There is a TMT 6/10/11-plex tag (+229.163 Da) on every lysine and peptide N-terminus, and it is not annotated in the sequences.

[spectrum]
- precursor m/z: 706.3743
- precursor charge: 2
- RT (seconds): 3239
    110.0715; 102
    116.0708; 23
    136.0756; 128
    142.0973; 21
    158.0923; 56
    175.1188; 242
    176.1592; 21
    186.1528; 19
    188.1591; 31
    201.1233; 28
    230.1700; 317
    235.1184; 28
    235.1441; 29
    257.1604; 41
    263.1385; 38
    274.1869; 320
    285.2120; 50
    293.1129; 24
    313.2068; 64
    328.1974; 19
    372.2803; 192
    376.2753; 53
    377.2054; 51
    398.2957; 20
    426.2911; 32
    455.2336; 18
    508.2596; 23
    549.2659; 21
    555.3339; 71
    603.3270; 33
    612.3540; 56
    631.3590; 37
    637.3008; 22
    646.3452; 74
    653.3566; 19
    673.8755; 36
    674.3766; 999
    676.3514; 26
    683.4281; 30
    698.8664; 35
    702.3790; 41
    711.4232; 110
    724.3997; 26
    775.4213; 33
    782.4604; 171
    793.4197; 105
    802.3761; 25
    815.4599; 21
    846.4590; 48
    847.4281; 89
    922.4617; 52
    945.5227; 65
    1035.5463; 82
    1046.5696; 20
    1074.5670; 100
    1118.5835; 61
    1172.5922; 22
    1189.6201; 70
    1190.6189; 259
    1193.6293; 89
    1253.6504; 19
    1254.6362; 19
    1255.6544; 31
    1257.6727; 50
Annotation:
| m/z | ion |
|---|---|
| 674.3766 | prec-CH4SO^2 |
| 274.1869 | y2 |
| 230.1700 | cleaved tag |
| 175.1188 | y1 |
| 782.4604 | b6-CH4SO |
| 136.0756 | imm(Y) |
| 711.4232 | b5-CH4SO |
| 793.4197 | y7 |
| 1074.5670 | b8-CH4SO |
| 1035.5463 | y9 |
| 555.3339 | b3-CH4SO |
| 945.5227 | b7-CH4SO |
| 158.0923 | y1-NH3 |
| 612.3540 | b4-CH4SO |
| 922.4617 | y8 |
| 377.2054 | b1 |
| 846.4590 | b6 |
| 257.1604 | y2-NH3 |
| 775.4213 | b5 |
| 426.2911 | b2-CH4SO |
| 676.3514 | b4 |
| 549.2659 | y4-NH3 |
Best match: M(+15.99)IEGVAYEVR
Estimated probability: 0.99
Next best: none
Mods: oxidation on M1
Elemental formula: C59[13C]4H103N14[15N]O19S
Monoisotopic mass: 1410.7380 Da
Mass error: -2.8 ppm
Intensity explained: 62%
Residues whose order the peaks leave open: Y7-E8

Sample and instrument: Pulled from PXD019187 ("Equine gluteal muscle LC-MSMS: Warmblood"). Origin (species): Equus caballus. Snap-frozen gluteal muscle in RIPA buffer; FASP trypsin digest; C18 desalting; TMT10 labelling, pooled; OFFGEL fractionation into 12 fractions; EASY-nLC 1200 C18 nano-LC; Q Exactive HF-X, top 20 HCD. The digesting enzyme was trypsin.